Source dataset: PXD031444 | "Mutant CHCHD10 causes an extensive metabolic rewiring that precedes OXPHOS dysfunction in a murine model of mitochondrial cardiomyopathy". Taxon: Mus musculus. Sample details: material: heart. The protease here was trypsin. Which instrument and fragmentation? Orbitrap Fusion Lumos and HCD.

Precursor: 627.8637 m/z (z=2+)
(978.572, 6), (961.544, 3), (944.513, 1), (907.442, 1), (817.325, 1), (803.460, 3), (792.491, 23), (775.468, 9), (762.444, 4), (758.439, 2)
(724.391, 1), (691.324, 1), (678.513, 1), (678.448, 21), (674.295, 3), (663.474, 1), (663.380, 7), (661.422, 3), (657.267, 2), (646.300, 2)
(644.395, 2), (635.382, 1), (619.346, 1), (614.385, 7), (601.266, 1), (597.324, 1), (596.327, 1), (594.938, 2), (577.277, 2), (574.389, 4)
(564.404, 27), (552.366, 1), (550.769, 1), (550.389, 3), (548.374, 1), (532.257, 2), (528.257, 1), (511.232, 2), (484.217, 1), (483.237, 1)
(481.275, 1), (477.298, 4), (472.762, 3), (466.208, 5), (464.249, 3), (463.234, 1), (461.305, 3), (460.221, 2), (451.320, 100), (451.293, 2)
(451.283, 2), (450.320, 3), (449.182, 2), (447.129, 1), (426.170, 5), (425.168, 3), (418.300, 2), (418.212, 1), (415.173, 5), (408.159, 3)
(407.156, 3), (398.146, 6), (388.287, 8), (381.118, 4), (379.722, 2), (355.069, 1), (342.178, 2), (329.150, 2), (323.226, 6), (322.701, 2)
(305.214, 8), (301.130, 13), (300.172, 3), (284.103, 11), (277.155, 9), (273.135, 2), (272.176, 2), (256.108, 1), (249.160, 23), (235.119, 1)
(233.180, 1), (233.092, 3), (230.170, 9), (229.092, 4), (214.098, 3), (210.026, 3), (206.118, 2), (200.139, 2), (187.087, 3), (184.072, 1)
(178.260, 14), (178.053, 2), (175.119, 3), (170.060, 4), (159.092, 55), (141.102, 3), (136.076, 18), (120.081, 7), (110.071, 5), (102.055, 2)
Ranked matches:
1. YLWNNIK[TMTpro], probability 95%
PTMs: a TMTpro tag on K7; Formula: C54[13C]7H92N12[15N]2O14; Monoisotopic mass: 1253.7093 Da; Error: +2.8 ppm; Explained intensity: 61%; Neutral mass: 1253.713 Da; Order not fixed by the main ion series: Y1-L2
Fragment assignments: 451.320 y1, 564.404 y2, 678.448 y3, 792.491 y4, 978.572 y5, 277.155 b2, 463.234 b3, 577.277 b4, 691.324 b5, 661.422 y3-NH3, 775.468 y4-NH3, 961.544 y5-NH3, 481.275 y5-NH3++, 674.295 b5-NH3, 249.160 a2, 619.346 precursor-NH3++, 229.092 internal NN, 272.176 internal LW-CO, 273.135 internal WN-CO, 300.172 internal LW, 301.130 internal WN, 342.178 internal NNI, 415.173 internal WNN, 528.257 internal LWNN, 136.076 imm Y, 159.092 imm W, 305.214 whole tag